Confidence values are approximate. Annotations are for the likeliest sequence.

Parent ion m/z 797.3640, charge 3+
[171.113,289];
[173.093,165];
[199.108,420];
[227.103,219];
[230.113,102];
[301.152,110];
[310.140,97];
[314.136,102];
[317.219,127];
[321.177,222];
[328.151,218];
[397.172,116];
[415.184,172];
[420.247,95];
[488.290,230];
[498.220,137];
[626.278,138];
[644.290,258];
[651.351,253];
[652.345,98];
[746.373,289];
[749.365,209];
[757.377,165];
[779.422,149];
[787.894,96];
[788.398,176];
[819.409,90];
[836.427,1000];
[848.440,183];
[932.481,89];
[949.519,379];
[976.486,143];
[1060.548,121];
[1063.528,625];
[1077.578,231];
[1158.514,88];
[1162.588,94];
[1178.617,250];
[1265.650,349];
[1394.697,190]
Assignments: 173.09 b2+, 301.15 b3+, 321.18 y3+, 420.25 y4+, 749.37 y7+, 848.44 y8+, 976.49 y9+, 1063.53 y10+, 1162.59 y11+
Sequences that fit:
1) TAQETSTM(+15.99)TM(+15.99)NVSQVDDVVSSK	90%
PTMs: oxidation on M8 and oxidation on M10
Theoretical neutral mass: 2389.0625 Da
Precursor error: +3.2 ppm
Explained intensity: 22%
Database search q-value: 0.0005
Protein match: Protein ELYS (AHCTF1, Q8WYP5)
Location: 1717-1738
Observed mass: 2389.070 Da
Order taken from the database: T1-A2, E4-N11, D16-V18, S20-K22

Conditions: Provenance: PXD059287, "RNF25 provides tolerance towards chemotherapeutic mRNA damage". Sampled organism(s): Homo sapiens. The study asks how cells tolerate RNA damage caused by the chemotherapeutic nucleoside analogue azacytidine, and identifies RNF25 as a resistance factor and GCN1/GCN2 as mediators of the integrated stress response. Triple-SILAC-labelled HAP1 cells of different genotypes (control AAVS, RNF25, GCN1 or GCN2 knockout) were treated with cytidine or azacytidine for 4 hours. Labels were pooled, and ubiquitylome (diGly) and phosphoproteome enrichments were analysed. Recorded for this sample: strain: HAP1; material: cells; dose: 5 µM; time: 4 hours; extract: diGly (ubiquitin remnant) peptide enrichment. The proteins were cleaved with trypsin. Recorded with HCD fragmentation (instrument: Q Exactive Plus).